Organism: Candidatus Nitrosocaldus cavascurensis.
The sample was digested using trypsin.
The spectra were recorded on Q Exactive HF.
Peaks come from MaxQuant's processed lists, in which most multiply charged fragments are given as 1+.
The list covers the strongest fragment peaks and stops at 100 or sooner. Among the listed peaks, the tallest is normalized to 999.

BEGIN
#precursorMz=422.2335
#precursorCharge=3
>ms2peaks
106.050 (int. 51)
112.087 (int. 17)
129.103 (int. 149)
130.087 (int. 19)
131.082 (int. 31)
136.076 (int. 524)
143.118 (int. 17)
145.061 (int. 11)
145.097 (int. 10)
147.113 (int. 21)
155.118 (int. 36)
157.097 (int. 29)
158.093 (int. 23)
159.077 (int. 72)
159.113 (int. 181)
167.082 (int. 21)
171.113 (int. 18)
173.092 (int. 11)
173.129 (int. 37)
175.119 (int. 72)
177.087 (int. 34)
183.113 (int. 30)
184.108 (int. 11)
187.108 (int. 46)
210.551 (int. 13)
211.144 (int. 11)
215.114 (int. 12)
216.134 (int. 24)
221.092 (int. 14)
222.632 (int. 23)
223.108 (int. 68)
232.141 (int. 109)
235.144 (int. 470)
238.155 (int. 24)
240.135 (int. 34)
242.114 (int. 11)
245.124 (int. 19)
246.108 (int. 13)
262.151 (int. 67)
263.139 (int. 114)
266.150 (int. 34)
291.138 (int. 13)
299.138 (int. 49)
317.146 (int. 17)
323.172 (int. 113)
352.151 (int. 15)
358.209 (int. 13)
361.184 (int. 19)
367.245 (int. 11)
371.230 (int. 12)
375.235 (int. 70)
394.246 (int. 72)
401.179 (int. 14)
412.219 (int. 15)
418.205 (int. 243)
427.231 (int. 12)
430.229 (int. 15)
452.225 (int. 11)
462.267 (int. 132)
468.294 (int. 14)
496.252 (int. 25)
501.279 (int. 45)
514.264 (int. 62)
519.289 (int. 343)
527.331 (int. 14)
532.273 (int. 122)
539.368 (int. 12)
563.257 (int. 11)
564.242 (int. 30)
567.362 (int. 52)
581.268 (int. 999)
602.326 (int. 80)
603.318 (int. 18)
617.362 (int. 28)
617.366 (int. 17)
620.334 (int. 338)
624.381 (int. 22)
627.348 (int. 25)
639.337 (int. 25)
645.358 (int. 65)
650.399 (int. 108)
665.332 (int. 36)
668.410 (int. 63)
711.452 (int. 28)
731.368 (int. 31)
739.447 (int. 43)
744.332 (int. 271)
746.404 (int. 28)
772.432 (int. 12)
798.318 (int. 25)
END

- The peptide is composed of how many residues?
  Residues: 13.

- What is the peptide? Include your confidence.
  SKGTTGITGSLSR
ID confidence: 99%
Other candidates: none

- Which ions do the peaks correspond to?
  112.087: Imm-R-NH3; 158.093: y1-NH3; 175.119: y1; 216.134: b2; 222.632: y4-H2O++; 245.124: y2-NH3; 246.108: int. TGS; 262.151: y2; 317.146: int. GTTG; 358.209: y3-NH3; 375.235: y3; 462.267: y4; 501.279: y5-H2O; 514.264: b6-H2O; 519.289: y5; 532.273: b6; 602.326: y6-H2O; 617.362: a7; 620.334: y6; 627.348: b7-H2O; 645.358: b7; 746.404: b8; 772.432: y8-H2O